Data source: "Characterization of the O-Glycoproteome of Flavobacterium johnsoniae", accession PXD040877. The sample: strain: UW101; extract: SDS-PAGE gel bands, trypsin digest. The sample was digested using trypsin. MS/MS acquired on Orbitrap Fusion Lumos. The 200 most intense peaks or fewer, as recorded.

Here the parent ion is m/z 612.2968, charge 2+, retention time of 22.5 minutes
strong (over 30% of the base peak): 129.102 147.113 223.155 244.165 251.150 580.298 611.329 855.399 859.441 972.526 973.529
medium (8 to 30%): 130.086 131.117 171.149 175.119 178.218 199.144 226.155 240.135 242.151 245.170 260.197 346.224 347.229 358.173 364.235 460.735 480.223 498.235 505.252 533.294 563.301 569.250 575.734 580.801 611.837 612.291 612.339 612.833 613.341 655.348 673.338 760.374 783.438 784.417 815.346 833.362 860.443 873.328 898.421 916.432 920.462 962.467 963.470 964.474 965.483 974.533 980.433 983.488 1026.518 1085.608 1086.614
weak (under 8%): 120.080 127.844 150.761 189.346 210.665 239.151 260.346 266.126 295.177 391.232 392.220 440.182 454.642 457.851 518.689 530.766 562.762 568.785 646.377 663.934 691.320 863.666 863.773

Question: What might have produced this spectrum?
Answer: VGM[Oxidation]HQYTFPK
Probability correct: 99%

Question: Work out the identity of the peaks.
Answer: Imm-F at 120.080 | a2+ at 129.102 | y1-NH3+ at 130.086 | y1+ at 147.113 | y2-H2O+ at 226.155 | b3-CH4SO+ at 240.135 | y2+ at 244.165 | y2+ M+1 at 245.170 | y3+ at 391.232 | y7++ at 460.735 | b5-CH4SO+ at 505.252 | y9-CH4SO++ at 530.766 | y9++ at 562.762 | b5+ at 569.250 | precursor-CH4SO++ at 580.298 | precursor-CH4SO++ M+1 at 580.801 | y5+ at 655.348 | b7-H2O+ at 815.346 | b7+ at 833.362 | b8-CH4SO+ at 916.432 | y7+ at 920.462 | b8+ at 980.433